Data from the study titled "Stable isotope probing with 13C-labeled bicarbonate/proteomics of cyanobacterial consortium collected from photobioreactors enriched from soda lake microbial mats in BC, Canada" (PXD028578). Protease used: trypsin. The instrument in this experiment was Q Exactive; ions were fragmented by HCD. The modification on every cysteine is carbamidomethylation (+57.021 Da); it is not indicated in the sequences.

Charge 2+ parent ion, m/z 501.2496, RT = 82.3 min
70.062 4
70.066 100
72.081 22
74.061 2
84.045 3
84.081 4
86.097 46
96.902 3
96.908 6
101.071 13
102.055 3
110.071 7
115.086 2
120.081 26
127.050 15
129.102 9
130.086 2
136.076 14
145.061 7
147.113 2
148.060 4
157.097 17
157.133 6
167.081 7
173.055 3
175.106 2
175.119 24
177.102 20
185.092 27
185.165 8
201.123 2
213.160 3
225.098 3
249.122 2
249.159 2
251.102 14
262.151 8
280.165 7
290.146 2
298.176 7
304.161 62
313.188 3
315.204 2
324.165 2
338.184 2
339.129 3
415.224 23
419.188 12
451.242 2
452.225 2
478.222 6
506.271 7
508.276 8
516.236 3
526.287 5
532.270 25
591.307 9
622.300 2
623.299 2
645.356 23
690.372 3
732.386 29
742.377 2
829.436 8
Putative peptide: GDPSILDER
Estimated confidence: 0.99
Modified residues: none | Elemental formula: C41H68N12O17 | Theoretical neutral mass: 1000.4825 Da | Precursor error: +2.1 ppm | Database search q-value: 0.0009 | Measured neutral mass: 1000.485 Da | Stretches of unproven order: G1-D2
Assigned peaks:
70.066 → imm P
84.045 → imm E-H2O
86.097 → imm L/I
102.055 → imm E
145.061 → a2
157.097 → PS-CO internal
167.081 → PS-H2O internal
173.055 → b2
175.119 → y1
185.092 → PS internal
201.123 → SI internal
280.165 → PSI-H2O internal
298.176 → PSI internal
304.161 → y2
339.129 → b4-H2O
415.224 → y7^2+
419.188 → y3
526.287 → PSILD internal
532.270 → y4
645.356 → y5
732.386 → y6
829.436 → y7